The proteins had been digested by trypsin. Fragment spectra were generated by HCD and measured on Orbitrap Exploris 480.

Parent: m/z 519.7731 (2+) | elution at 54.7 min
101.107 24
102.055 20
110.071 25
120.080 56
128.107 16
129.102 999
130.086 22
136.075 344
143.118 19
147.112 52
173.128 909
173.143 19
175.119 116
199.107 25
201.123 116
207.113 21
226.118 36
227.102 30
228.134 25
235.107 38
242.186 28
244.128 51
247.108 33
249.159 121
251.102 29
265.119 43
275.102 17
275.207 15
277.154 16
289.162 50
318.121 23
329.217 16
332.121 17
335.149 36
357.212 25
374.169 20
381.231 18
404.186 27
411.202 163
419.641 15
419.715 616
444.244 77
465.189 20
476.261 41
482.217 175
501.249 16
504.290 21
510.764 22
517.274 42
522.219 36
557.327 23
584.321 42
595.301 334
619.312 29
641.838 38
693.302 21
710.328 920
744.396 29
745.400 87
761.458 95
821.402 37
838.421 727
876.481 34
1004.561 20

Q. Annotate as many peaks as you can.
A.
101.107 K immonium
120.080 F immonium
173.128 a2+
175.119 y1+
201.123 b2+
242.186 internal-IK
244.128 internal-KD
318.121 y2-NH3+
329.217 b3+
335.149 y2+
357.212 internal-IKD
411.202 y6-NH3++
419.715 y6++
444.244 b4+
465.189 y3-NH3+
476.261 y7++
482.217 y3+
510.764 prec-H2O++
557.327 b5+
595.301 y4+
693.302 y5-NH3+
710.328 y5+
821.402 y6-NH3+
838.421 y6+

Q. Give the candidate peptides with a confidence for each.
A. {"SIKDIFC(cam)R": "high, 99%"}

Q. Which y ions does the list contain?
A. y1, y2, y3, y4, y5, y6 and y7.